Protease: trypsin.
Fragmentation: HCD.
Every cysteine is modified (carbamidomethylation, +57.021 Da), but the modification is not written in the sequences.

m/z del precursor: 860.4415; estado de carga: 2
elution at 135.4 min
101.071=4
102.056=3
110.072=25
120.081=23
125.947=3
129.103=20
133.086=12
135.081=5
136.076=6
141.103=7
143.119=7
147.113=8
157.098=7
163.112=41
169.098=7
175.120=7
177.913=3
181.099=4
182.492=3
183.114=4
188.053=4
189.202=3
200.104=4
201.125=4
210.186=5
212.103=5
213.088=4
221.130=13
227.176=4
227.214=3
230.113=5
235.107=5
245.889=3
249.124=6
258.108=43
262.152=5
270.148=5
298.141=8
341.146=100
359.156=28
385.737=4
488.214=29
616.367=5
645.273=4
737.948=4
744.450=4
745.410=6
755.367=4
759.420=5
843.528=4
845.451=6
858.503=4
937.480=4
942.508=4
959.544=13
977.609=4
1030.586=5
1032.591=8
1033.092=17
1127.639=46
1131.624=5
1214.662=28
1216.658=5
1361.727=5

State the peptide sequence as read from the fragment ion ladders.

With m/z 860.4415 and charge 2+, the precursor has a neutral mass of 1718.868 Da.

We read the y series from the C-terminus, starting from water plus a proton (19.018):
y1 147.113: +128.095 = K
y? 616.367: +469.254 = an unassigned stretch
y? 745.410: +129.043 = E
y? 858.503: +113.093 = L/I
y? 959.544: +101.041 = T
y? 1030.586: +71.042 = A
y? 1127.639: +97.053 = P
y? 1214.662: +87.023 = S
y? 1361.727: +147.065 = F
Intact peptide (MH+) less the final y ion: 358.15 = an unassigned stretch

For the b series, read from the N-terminus and start from a proton (1.007):
b2 258.108: +257.101 = a mass that would fit A + W, or C(+57.02) + P, or E + Q
b3 359.156: +101.048 = T

That gives [257.101 Da]TFSPATLE[469.254 Da]K; these steps do not settle the rest. L stands for leucine or isoleucine, which have the same mass.

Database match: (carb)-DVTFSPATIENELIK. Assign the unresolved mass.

257.101 Da is (carb)-DV, whose residues add up to 257.101.
469.254 Da is NELI, whose residues add up to 469.254.
The peptide's calculated mass is 1718.873 Da.

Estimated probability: 99%
Peak annotations:
102.06 → Imm-E
120.08 → Imm-F
129.10 → y1-H2O
141.10 → int(PA-CO)
147.11 → y1
169.10 → int(PA)
183.11 → int(VT-H2O)
201.13 → int(VT)
221.13 → int(TF-CO)
227.18 → int(LI)
230.11 → a2
235.11 → int(FS)
249.12 → int(TF)
258.11 → b2
270.15 → int(PAT)
341.15 → b3-H2O
359.16 → b3
488.21 → b4-H2O
616.37 → y5
745.41 → y6
858.50 → y7
942.51 → y8-NH3
959.54 → y8
1030.59 → y9
1127.64 → y10
1214.66 → y11
1361.73 → y12